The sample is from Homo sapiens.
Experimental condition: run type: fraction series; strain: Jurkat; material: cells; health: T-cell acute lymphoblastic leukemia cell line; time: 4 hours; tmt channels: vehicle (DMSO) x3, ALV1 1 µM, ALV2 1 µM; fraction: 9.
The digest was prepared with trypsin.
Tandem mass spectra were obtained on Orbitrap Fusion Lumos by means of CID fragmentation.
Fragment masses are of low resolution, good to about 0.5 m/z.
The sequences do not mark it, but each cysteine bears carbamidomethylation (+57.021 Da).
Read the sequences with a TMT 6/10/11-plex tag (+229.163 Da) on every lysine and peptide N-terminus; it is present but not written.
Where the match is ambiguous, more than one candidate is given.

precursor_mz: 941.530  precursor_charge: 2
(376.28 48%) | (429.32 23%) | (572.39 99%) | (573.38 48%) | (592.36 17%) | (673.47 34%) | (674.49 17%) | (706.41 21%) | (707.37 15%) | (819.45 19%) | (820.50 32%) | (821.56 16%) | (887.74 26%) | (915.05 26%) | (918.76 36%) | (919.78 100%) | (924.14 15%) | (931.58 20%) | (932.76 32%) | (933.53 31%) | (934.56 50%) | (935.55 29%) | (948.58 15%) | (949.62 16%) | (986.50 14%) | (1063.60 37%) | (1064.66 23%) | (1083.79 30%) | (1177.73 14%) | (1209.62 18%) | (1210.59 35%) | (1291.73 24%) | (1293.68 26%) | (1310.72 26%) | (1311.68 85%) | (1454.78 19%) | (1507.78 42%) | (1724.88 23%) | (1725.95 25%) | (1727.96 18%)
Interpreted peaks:
376.28,y1
429.32,b2
572.39,y3
573.38,y3 M+1
592.36,b3
673.47,y4
674.49,y4 M+1
706.41,b4
819.45,b5
820.50,y5
821.56,y5 M+1
931.58,y6-NH3
932.76,precursor-H2O 2+
934.56,b6
935.55,b6 M+1
948.58,y6
1063.60,y7
1064.66,y7 M+1
1209.62,b8
1293.68,b9-NH3
1310.72,b9
Likeliest peptide: AQYNLDQFTPVK, 0.99
Modifications: only the fixed ones; Elemental formula: C81[13C]8H138N18[15N]2O24; Bond coverage: 9 of 11; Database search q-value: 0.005; Source protein: F-actin-capping protein subunit alpha-2 (CAPZA2, P47755); Protein positions: 55-66; Species: Homo sapiens; Measured neutral mass: 1881.045 Da; Specificity: one end was not made by the enzyme